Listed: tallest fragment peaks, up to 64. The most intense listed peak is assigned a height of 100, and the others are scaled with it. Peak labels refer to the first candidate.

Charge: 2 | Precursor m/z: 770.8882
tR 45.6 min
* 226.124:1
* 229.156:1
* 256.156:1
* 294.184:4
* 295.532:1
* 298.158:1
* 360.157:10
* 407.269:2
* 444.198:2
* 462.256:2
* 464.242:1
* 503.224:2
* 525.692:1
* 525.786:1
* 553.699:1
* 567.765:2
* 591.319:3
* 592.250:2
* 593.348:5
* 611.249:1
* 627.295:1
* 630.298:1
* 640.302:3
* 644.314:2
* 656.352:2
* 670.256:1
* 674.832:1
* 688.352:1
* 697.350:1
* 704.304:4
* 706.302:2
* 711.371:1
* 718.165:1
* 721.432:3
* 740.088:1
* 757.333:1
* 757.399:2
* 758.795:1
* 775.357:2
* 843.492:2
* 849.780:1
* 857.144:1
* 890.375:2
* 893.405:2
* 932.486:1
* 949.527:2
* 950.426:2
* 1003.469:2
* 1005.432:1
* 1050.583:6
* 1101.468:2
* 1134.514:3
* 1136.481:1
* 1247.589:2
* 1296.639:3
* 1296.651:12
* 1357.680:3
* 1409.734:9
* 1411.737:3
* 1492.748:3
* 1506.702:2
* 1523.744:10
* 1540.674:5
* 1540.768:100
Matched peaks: 294.184 [y2 +KF] | 407.269 [y3 +I] | 593.348 [y4 +W] | 721.432 [y5 +K] | 949.527 [y7 +NN] | 1050.583 [y8 +T] | 525.786 [y8 2+] | 591.319 [y9 2+ +M] | 1296.639 [y10 +D] | 1409.734 [y11 +L] | 360.157 [b3 +MLD] | 592.250 [b5 +MT] | 706.302 [b6 +N] | 1134.514 [b9 +NKW] | 567.765 [b9 2+] | 1247.589 [b10 +I] | 688.352 [b11 2+ +K] | 932.486 [y7-NH3] | 640.302 [y10-NH3 2+] | 1357.680 [b11-H2O] | 1540.768 [parent]
Top candidate: MLDMTNNKWIKF
Assignment confidence: secure, 99%
Mods: none | Calculated mass: 1539.7578 Da | Intensity explained: 64% | Bond coverage: 11 of 11

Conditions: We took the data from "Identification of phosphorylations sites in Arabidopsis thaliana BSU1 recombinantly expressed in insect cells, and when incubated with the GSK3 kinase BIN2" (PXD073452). The biological material was derived from Arabidopsis thaliana. Protein digestion was performed with chymotrypsin.